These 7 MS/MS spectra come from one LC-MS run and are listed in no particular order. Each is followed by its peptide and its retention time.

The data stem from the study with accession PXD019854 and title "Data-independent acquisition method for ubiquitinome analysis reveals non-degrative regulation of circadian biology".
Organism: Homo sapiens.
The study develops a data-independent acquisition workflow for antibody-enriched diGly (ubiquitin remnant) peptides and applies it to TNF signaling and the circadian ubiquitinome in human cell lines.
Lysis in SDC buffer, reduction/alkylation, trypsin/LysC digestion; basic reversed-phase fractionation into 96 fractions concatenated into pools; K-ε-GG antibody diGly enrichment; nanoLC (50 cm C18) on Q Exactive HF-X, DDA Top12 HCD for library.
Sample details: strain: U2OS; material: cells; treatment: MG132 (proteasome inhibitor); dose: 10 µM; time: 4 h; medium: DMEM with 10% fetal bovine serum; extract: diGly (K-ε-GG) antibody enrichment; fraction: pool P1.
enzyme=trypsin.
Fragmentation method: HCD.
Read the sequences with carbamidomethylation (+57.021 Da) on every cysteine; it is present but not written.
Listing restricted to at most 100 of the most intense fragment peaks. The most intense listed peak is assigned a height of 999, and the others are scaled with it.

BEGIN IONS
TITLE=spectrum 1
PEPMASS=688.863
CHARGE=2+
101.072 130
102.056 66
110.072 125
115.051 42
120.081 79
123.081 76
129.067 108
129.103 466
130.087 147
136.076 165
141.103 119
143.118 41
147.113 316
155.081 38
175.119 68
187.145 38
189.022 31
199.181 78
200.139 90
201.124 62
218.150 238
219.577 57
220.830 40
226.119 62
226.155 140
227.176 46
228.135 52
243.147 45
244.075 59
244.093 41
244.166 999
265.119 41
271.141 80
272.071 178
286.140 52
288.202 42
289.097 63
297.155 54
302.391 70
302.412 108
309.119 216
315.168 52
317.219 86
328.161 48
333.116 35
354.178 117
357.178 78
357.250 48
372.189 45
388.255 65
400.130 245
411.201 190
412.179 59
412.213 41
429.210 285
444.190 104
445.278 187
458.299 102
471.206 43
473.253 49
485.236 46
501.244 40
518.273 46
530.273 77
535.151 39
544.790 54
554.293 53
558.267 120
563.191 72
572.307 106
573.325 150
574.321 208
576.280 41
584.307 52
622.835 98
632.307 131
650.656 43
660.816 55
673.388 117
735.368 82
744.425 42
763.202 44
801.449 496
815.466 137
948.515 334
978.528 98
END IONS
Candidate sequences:
* EGK(gg)FGAVEGAVAK (near certain)
Fragment annotation: 801.449 [y(9)], 129.103 [y(1)-H2O], 948.515 [y(10)], 147.113 [y(1)], 429.210 [b(3)], 218.150 [y(2)], 574.321 [y(6)], 411.201 [b(3)-H2O], 445.278 [y(5)], 130.087 [y(1)-NH3], 558.267 [b(4)-H2O], 673.388 [y(7)], 200.139 [y(2)-H2O], 317.219 [y(3)], 120.081 [Imm-F], 357.178 [internal-GAVE], 102.056 [a(1)], 388.255 [y(4)], 201.124 [y(2)-NH3], 412.179 [b(3)-NH3], 228.135 [internal-GAV], 286.140 [internal-VEG], 518.273 [internal-K(gg)FGA], 744.425 [y(8)], 576.280 [b(4)]
RT (min): 41.1

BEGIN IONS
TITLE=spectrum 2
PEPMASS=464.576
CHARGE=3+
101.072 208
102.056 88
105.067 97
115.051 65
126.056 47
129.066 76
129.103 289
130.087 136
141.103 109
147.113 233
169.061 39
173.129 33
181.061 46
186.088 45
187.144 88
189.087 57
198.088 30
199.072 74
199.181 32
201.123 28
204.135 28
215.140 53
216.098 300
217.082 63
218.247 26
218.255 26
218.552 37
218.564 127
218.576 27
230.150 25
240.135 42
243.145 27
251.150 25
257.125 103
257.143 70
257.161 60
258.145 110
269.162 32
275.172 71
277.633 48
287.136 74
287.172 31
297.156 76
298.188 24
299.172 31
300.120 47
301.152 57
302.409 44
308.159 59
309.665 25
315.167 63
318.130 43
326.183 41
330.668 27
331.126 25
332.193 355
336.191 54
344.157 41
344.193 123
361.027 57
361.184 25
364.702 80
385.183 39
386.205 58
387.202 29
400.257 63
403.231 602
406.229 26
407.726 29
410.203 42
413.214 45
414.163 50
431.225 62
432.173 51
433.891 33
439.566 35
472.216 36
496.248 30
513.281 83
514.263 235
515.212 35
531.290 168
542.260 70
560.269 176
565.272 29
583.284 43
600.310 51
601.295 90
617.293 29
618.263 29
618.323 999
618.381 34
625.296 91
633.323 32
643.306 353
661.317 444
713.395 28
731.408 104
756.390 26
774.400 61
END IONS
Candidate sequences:
* K(gg)TSETLSQAGQK (near certain)
Fragment annotation: 618.323 [y(6)], 403.231 [y(4)], 661.317 [b(5)], 332.193 [y(3)], 643.306 [b(5)-H2O], 216.098 [internal-SQ], 129.103 [y(1)-H2O], 514.263 [y(5)-NH3], 147.113 [y(1)], 101.072 [Imm-Q], 560.269 [b(4)], 531.290 [y(5)], 130.087 [y(1)-NH3], 344.193 [b(2)], 258.145 [y(2)-NH3], 731.408 [y(7)], 257.125 [internal-QAG], 601.295 [y(6)-NH3], 102.056 [Imm-E], 187.144 [internal-TL-CO], 129.066 [internal-AG], 199.072 [internal-SE-H2O], 287.136 [internal-SQA], 275.172 [y(2)], 542.260 [b(4)-H2O], 315.167 [y(3)-NH3], 217.082 [internal-SE], 431.225 [b(3)], 774.400 [b(6)], 257.161 [y(2)-H2O], 386.205 [y(4)-NH3], 189.087 [internal-TS], 301.152 [y(6)-NH3++], 215.140 [internal-TL], 600.310 [y(6)-H2O], 300.120 [internal-TSE-H2O], 413.214 [b(3)-H2O], 186.088 [internal-GQ], 318.130 [internal-TSE], 344.157 [internal-SQAG], 326.183 [b(2)-H2O], 385.183 [internal-QAGQ], 173.129 [internal-LS-CO], 633.323 [a(5)], 198.088 [internal-SQ-H2O], 407.726 [y(8)-H2O++], 713.395 [y(7)-H2O], 201.123 [internal-LS], 756.390 [b(6)-H2O], 309.665 [y(6)++]
RT (min): 13.9

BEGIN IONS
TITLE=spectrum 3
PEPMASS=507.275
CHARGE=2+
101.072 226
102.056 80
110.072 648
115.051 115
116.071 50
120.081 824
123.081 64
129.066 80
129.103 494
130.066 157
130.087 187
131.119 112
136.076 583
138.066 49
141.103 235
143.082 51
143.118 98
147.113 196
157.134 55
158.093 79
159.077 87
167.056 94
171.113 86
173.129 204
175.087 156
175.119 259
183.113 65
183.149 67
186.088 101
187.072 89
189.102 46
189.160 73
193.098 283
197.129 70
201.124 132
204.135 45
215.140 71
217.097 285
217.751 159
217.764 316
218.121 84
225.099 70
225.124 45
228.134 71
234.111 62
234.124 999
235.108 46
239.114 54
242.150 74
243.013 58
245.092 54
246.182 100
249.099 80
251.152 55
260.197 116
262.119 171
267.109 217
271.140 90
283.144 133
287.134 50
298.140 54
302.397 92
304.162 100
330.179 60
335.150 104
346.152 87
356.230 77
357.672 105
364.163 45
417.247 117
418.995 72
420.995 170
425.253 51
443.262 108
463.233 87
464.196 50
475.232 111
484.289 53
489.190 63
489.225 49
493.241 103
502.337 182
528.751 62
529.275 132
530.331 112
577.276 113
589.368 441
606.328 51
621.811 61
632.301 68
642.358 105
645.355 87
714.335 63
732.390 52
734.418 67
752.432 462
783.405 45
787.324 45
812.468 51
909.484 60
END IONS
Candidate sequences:
* NFYSK(gg)LK (near certain)
Fragment annotation: 234.124 [a(2)], 120.081 [Imm-F], 136.076 [Imm-Y], 129.103 [y(1)-H2O], 752.432 [y(5)], 589.368 [y(4)], 147.113 [y(1)], 130.087 [y(1)-NH3], 502.337 [y(3)], 262.119 [b(2)], 260.197 [y(2)], 475.232 [internal-YSK(gg)-H2O], 443.262 [internal-SK(gg)L], 493.241 [internal-YSK(gg)], 734.418 [y(5)-H2O], 245.092 [b(2)-NH3], 606.328 [internal-YSK(gg)L], 425.253 [internal-SK(gg)L-H2O]
RT (min): 32.5

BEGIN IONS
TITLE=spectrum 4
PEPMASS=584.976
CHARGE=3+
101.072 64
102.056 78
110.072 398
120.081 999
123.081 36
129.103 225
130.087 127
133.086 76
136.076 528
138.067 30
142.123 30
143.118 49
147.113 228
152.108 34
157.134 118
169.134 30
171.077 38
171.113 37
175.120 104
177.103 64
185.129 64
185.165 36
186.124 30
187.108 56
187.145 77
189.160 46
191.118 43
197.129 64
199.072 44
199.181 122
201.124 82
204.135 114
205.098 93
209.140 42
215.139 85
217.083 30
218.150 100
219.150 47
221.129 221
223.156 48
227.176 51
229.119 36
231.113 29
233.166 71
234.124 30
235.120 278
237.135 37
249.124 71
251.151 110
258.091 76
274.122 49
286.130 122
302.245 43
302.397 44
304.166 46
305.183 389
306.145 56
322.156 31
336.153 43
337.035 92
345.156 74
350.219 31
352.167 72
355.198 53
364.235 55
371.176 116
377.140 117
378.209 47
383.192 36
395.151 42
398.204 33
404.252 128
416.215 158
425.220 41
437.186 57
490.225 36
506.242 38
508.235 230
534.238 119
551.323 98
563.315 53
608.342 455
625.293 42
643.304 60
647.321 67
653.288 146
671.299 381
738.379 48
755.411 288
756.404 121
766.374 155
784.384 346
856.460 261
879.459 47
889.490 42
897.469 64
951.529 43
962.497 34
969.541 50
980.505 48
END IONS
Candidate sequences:
* HPCLYILTFGFVSAK (near certain)
Fragment annotation: 120.081 [Imm-F], 136.076 [Imm-Y], 608.342 [y(6)], 110.072 [Imm-H], 305.183 [y(3)], 671.299 [b(5)], 784.384 [b(6)], 755.411 [y(7)], 235.120 [b(2)], 856.460 [y(8)], 508.235 [b(4)], 147.113 [y(1)], 129.103 [y(1)-H2O], 221.129 [internal-TF-CO], 766.374 [b(6)-H2O], 653.288 [b(5)-H2O], 404.252 [y(4)], 130.087 [y(1)-NH3], 199.181 [internal-IL-CO], 534.238 [internal-PCLY], 377.140 [b(3)-H2O], 371.176 [internal-PCL], 218.150 [y(2)], 551.323 [y(5)], 205.098 [internal-FG], 215.139 [internal-LT], 201.124 [y(2)-NH3], 187.145 [internal-LT-CO], 258.091 [internal-PC], 352.167 [internal-FGF], 249.124 [internal-TF], 647.321 [internal-PCLYI], 197.129 [internal-LT-H2O], 177.103 [internal-FG-CO], 897.469 [b(7)], 643.304 [a(5)], 437.186 [internal-CLY], 306.145 [internal-TFG], 187.108 [internal-VS], 227.176 [internal-IL], 969.541 [y(9)], 274.122 [internal-CL], 738.379 [y(7)-NH3], 980.505 [b(8)-H2O], 879.459 [b(7)-H2O], 378.209 [y(7)++], 304.166 [internal-GFV], 336.153 [b(5)++], 951.529 [y(9)-H2O], 395.151 [b(3)], 490.225 [b(4)-H2O], 231.113 [internal-TF-H2O]
RT (min): 90.7

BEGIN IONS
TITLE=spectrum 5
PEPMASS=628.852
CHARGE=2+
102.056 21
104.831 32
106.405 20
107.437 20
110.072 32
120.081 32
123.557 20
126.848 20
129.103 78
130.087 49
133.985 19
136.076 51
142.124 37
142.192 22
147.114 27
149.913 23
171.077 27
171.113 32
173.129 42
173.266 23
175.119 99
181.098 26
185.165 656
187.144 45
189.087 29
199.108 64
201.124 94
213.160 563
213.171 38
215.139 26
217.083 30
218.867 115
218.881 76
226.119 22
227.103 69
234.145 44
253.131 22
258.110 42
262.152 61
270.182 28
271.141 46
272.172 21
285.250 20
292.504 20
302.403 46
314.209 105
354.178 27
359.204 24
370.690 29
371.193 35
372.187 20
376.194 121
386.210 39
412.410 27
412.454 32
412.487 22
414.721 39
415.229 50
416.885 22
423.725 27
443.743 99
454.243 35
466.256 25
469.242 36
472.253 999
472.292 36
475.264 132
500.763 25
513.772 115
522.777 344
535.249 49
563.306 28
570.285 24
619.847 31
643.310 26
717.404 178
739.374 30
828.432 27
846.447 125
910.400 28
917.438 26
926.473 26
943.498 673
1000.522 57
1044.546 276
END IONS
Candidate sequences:
* LVTPEK(gg)VNSR (near certain)
Fragment annotation: 472.253 [y(7)++], 943.498 [y(7)], 185.165 [a(2)], 213.160 [b(2)], 522.777 [y(8)++], 1044.546 [y(8)], 717.404 [y(5)], 475.264 [y(4)], 846.447 [y(6)], 376.194 [y(3)], 513.772 [y(8)-H2O++], 314.209 [b(3)], 175.119 [y(1)], 201.124 [internal-VT], 227.103 [internal-PE], 199.108 [internal-TP], 262.152 [y(2)], 173.129 [internal-VT-CO], 414.721 [y(6)-H2O++], 469.242 [internal-PEK(gg)], 171.113 [internal-TP-CO], 619.847 [p-H2O++], 563.306 [y(9)-H2O++], 828.432 [y(6)-H2O], 423.725 [y(6)++], 354.178 [internal-EK(gg)-H2O], 926.473 [y(7)-NH3], 181.098 [internal-TP-H2O], 359.204 [y(5)++], 102.056 [Imm-E], 372.187 [internal-EK(gg)]
RT (min): 26.0

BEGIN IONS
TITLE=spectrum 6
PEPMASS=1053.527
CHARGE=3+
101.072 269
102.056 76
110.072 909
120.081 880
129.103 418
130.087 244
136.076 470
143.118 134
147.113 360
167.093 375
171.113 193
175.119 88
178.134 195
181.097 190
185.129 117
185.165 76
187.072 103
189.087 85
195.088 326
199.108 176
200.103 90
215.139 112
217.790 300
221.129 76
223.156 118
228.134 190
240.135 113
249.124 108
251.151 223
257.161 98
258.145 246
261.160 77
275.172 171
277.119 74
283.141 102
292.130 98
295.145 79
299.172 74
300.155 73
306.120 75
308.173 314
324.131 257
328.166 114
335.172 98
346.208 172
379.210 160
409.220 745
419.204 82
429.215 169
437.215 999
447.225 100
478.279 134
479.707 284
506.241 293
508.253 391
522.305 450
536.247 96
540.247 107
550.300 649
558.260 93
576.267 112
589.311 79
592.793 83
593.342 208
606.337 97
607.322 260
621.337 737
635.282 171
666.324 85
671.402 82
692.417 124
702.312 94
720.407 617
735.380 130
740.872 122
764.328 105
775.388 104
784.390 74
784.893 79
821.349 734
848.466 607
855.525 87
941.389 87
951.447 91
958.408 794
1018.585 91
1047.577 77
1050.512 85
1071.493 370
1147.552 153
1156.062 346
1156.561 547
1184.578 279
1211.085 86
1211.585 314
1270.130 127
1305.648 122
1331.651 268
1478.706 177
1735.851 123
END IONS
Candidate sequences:
* IEGHLAVQPTFTEGSLFFLLHGEECAQK (near certain)
Fragment annotation: 437.215 [b(4)], 110.072 [Imm-H], 120.081 [Imm-F], 958.408 [y(8)], 409.220 [a(4)], 621.337 [b(6)], 821.349 [y(7)], 550.300 [b(5)], 720.407 [b(7)], 848.466 [b(8)], 1156.561 [y(20)++ isotope], 522.305 [a(5)], 129.103 [y(1)-H2O], 167.093 [internal-GH-CO], 1071.493 [y(9)], 147.113 [y(1)], 1156.062 [y(20)++], 195.088 [internal-GH], 1211.585 [y(21)-NH3++], 308.173 [internal-GHL], 506.241 [y(4)], 479.707 [y(8)++], 1184.578 [y(10)], 101.072 [Imm-Q], 1331.651 [y(11)], 324.131 [internal-EGH], 258.145 [y(2)-NH3], 130.087 [y(1)-NH3], 251.151 [internal-HL], 593.342 [a(6)], 171.113 [internal-AV], 181.097 [internal-PT-H2O], 228.134 [internal-VQ], 1478.706 [y(12)], 199.108 [internal-PT], 346.208 [y(3)], 275.172 [y(2)], 635.282 [y(5)], 379.210 [internal-GHLA], 1147.552 [y(20)-NH3++], 143.118 [internal-AV-CO], 1735.851 [y(15)], 740.872 [b(14)++], 223.156 [internal-HL-CO], 185.129 [internal-LA], 576.267 [internal-PTFTE], 215.139 [a(2)], 249.124 [internal-TF], 764.328 [y(6)], 775.388 [b(15)-H2O++], 187.072 [internal-EG], 447.225 [internal-PTFT], 257.161 [y(2)-H2O], 536.247 [y(9)++], 200.103 [internal-AQ], 941.389 [y(8)-NH3], 1211.085 [y(21)-H2O++], 666.324 [y(11)++], 592.793 [y(10)++], 419.204 [b(4)-H2O], 295.145 [internal-FF], 784.893 [b(15)++ isotope], 261.160 [internal-LF], 102.056 [Imm-E], 221.129 [internal-TF-CO], 306.120 [internal-EGH-H2O], 299.172 [internal-AVQ], 784.390 [b(15)++], 300.155 [b(3)]
RT (min): 90.8

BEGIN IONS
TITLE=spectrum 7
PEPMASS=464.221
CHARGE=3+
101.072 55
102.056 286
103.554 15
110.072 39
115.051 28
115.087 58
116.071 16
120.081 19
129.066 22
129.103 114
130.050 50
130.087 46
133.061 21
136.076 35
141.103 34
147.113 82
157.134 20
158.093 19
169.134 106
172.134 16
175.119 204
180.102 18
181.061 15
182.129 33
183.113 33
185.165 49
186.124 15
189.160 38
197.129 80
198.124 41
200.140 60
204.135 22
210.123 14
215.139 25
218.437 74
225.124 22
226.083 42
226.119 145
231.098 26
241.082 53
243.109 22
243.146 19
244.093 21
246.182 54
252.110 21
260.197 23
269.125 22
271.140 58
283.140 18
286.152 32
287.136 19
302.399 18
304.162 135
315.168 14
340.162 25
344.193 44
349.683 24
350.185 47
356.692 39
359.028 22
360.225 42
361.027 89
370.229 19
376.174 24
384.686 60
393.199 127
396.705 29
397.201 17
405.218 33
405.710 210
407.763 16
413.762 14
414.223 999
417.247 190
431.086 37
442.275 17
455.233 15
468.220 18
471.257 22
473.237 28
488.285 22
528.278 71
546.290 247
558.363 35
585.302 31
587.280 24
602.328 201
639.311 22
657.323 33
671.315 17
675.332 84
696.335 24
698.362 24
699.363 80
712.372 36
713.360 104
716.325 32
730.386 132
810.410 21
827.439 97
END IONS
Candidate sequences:
* TK(gg)ENEEELER (near certain)
Fragment annotation: 102.056 [Imm-E], 546.290 [y(4)], 175.119 [y(1)], 417.247 [y(3)], 304.162 [y(2)], 675.332 [y(5)], 528.278 [y(4)-H2O], 344.193 [b(2)], 657.323 [y(5)-H2O], 716.325 [b(5)], 286.152 [y(2)-H2O], 473.237 [b(3)], 587.280 [b(4)], 158.093 [y(1)-NH3], 287.136 [y(2)-NH3]
RT (min): 15.4